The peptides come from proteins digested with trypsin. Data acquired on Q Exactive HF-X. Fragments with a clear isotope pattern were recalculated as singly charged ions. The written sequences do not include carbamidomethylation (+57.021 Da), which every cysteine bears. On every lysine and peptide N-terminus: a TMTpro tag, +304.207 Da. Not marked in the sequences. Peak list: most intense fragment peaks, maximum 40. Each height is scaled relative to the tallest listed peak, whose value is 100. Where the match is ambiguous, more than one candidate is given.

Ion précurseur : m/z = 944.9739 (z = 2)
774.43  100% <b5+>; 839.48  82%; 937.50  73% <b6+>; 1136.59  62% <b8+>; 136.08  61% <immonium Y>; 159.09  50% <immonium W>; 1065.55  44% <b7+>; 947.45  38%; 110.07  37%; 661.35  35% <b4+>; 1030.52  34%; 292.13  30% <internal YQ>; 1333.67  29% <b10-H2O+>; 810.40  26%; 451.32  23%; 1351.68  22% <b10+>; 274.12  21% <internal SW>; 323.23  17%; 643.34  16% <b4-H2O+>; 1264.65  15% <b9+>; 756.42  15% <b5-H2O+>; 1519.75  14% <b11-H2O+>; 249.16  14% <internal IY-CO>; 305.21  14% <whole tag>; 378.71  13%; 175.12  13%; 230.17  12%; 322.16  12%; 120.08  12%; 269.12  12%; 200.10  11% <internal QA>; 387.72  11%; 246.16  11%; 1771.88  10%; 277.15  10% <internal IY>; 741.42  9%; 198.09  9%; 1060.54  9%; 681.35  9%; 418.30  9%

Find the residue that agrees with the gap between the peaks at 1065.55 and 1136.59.
The interval measures 71.04 and matches alanine (A), residue mass 71.04.

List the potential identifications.
DPGSIYQAQSWYLG
Confidence: 0.99

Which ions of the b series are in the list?
b4, b5, b6, b7, b8, b9 and b10.

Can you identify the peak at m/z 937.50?
Assignment for m/z 937.50: b6+, i.e. the first 6 residues (DPGSIY), charge 1+.